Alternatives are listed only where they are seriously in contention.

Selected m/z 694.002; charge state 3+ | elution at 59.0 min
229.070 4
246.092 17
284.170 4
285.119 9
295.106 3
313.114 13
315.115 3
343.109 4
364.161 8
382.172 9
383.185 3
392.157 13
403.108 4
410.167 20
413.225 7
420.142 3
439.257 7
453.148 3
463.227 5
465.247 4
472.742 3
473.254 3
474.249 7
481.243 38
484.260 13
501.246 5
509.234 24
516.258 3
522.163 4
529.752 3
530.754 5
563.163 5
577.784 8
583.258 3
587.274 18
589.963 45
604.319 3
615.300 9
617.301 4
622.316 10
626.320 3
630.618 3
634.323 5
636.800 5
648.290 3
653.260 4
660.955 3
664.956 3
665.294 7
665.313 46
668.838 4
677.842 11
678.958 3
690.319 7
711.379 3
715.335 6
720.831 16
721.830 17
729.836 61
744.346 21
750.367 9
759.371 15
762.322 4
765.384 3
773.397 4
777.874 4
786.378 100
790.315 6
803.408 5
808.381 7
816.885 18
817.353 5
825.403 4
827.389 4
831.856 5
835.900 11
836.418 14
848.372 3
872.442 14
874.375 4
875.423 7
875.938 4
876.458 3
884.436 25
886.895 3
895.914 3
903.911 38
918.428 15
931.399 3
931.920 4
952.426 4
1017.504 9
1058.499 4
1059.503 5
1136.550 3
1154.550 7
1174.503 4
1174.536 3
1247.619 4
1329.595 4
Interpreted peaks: 413.23 -> y3 | 484.26 -> y4 | 615.30 -> y5 | 744.35 -> y6 | 872.44 -> y7 | 1058.50 -> y9 | 529.75 -> y9(2+) | 587.27 -> y10(2+) | 636.80 -> y11(2+) | 1329.60 -> y12 | 665.31 -> y12(2+) | 729.84 -> y13(2+) | 786.38 -> y14(2+) | 835.90 -> y15(2+) | 884.44 -> y16(2+) | 313.11 -> b4 | 410.17 -> b5 | 509.23 -> b6 | 622.32 -> b7 | 808.38 -> b9 | 364.16 -> y6-17(2+) | 720.83 -> y13-18(2+) | 777.87 -> y14-17(2+) | 827.39 -> y15-17(2+) | 875.42 -> y16-18(2+) | 875.94 -> y16-17(2+) | 295.11 -> b4-18 | 392.16 -> b5-18 | 285.12 -> a4 | 382.17 -> a5 | 481.24 -> a6 | 439.26 -> internal PVIE | 1059.50 -> y9 iso1
Peptide call: (pyro)-QGGSPVIEGVDDAKEMAHTR
Reliability: very high, 99%
Other candidates: none found
Modified residues: cyclisation to pyroglutamate on the N-terminus
Calculated monoisotopic mass: 2078.9691 Da
Share of listed intensity explained: 56%
Cleavages seen: 13 of 19
Measured neutral mass: 2078.984 Da

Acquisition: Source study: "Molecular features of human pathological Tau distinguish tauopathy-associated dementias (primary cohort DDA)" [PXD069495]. Sample from Homo sapiens. Recorded for this sample: material: cerebral cortex; clinical group: Alzheimer disease; extract: sarkosyl-insoluble fraction. Digestion: trypsin. Measurements were performed with timsTOF Pro as the instrument.